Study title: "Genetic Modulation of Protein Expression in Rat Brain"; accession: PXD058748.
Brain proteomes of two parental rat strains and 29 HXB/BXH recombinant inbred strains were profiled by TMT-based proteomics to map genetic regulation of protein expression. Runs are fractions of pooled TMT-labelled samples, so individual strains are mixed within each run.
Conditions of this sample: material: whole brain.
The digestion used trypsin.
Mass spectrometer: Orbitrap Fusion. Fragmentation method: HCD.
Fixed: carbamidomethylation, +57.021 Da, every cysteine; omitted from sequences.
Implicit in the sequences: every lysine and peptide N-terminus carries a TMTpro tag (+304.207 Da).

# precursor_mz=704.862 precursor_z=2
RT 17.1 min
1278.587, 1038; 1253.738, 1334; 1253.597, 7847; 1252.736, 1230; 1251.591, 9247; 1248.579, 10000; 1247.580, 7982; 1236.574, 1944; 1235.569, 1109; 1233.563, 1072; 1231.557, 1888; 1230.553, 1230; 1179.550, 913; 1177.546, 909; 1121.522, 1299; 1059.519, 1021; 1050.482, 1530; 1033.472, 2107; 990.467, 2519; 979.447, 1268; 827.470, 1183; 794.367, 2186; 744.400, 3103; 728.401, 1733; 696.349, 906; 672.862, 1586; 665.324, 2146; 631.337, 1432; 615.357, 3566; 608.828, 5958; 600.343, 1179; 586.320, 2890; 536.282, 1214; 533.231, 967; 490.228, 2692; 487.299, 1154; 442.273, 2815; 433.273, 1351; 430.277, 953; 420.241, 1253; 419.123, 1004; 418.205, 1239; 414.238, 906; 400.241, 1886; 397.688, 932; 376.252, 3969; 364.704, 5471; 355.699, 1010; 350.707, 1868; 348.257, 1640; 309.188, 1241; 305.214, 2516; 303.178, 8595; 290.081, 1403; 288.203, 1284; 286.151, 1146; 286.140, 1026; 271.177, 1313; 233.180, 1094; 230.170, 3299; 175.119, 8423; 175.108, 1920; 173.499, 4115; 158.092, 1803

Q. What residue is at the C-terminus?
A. The residue is arginine (R).

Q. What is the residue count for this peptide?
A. Its length is 10 residues.

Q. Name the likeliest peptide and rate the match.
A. ACEEQGAALR - almost certain

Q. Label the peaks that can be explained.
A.
| m/z | ion |
|---|---|
| 158.09 | y1-NH3+ |
| 175.12 | y1+ |
| 271.18 | y2-NH3+ |
| 288.20 | y2+ |
| 305.21 | cleaved tag |
| 348.26 | a1+ |
| 376.25 | b1+ |
| 419.12 | internal CEE |
| 430.28 | y4+ |
| 487.30 | y5+ |
| 536.28 | b2+ |
| 615.36 | y6+ |
| 665.32 | b3+ |
| 696.35 | precursor-NH3++ |
| 744.40 | y7+ |
| 794.37 | b4+ |
| 979.45 | b6+ |
| 1033.47 | y9+ |
| 1050.48 | b7+ |
| 1121.52 | b8+ |

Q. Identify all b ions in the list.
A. b1, b2, b3, b4, b6, b7 and b8.

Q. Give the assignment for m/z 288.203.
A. The ion observed at m/z 288.203 is y2+. It represents the last 2 residues (LR), charge 1+.

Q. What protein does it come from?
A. EMAP like 2 (Eml2, A0A8L2QPN8), residues 95 to 104.